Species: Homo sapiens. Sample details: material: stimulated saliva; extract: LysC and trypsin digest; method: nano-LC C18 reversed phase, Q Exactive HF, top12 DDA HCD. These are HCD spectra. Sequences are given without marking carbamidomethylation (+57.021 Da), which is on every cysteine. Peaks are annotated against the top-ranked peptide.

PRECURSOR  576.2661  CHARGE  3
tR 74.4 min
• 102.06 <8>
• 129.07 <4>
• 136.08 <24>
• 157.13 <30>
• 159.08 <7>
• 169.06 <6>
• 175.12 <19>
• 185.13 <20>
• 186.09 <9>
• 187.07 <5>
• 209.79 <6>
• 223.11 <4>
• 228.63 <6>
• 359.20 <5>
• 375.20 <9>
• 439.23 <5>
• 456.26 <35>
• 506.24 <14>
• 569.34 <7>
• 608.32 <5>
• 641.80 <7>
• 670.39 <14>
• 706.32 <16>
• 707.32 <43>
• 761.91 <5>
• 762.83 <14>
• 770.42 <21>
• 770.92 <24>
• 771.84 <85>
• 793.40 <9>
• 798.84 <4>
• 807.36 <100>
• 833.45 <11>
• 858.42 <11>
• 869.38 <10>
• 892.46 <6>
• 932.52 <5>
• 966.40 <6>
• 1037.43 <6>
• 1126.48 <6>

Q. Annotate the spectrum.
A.
175.12,y1
375.20,y3
506.24,y4
706.32,y6
869.38,y7
1126.48,y9
641.80,y10(2+)
707.32,y11(2+)
771.84,y12(2+)
807.36,y13(2+)
185.13,b2
858.42,b7
762.83,y12-H2O(2+)
798.84,y13-NH3(2+)
157.13,a2
102.06,imm E
136.08,imm Y

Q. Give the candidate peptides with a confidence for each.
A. LAEMREQYEAMAER
Posterior probability: 90%

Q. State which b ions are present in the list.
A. b2 and b7.

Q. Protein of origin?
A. Keratin, type I cytoskeletal 13 (KRT13, P13646), residues 274 to 287.

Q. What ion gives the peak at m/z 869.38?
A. The peak at m/z 869.38 is assigned to y7, which represents the last 7 residues (YEAMAER), charge 1+.